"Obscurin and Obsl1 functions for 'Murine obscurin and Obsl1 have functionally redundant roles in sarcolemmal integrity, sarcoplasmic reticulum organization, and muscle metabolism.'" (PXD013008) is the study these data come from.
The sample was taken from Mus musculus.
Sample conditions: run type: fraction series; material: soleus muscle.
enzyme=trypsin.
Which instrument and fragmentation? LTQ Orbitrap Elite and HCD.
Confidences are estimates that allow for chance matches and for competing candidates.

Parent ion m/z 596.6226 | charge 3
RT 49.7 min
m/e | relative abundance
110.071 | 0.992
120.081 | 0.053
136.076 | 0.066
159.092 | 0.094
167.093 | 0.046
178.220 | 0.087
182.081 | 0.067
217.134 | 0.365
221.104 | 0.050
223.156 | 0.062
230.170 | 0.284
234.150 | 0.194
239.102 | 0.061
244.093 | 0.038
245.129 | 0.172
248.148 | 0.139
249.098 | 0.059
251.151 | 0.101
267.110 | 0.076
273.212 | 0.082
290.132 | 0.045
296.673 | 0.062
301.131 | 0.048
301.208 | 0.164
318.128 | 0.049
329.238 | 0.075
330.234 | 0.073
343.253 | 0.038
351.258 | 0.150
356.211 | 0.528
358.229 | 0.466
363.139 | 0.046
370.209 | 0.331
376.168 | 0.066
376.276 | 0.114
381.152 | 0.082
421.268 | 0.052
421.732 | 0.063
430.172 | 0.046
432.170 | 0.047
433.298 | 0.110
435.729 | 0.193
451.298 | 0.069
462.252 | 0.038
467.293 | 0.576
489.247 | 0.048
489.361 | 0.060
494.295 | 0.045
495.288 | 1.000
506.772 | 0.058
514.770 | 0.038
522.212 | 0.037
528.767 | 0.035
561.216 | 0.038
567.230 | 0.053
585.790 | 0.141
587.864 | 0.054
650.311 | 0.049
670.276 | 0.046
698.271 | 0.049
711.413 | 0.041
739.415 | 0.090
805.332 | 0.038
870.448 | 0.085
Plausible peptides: {"[TMT6plex]-AGHPFMWNEHLGY": 0.99}
Calculated monoisotopic mass: 1786.8453 Da
Cleavages seen: 11 of 12
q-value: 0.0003
Taxon: Mus musculus
Order taken from the database: H10-L11
Explained peaks: 110.071: immonium H; 120.081: immonium F; 136.076: immonium Y; 159.092: immonium W; 182.081: y1; 223.156: int HL-CO; 230.170: whole tag; 239.102: y2; 244.093: int NE; 245.129: y4^2; 248.148: b3^2; 249.098: int EH-H2O; 251.151: int HL; 267.110: int EH; 273.212: a1; 290.132: int MW-CO; 296.673: b4^2; 301.131: int WN; 301.208: b1; 318.128: int MW; 330.234: a2; 358.229: b2; 363.139: int NEH-H2O; 370.209: b5^2; 376.168: int PFM; 381.152: int NEH; 430.172: int WNE; 432.170: int MWN; 435.729: b6^2; 467.293: a3; 489.247: y4; 495.288: b3; 528.767: b7^2; 561.216: int MWNE; 567.230: int WNEH; 585.790: b8^2; 650.311: b9^2; 711.413: a5; 739.415: b5; 805.332: int PFMWNE; 870.448: b6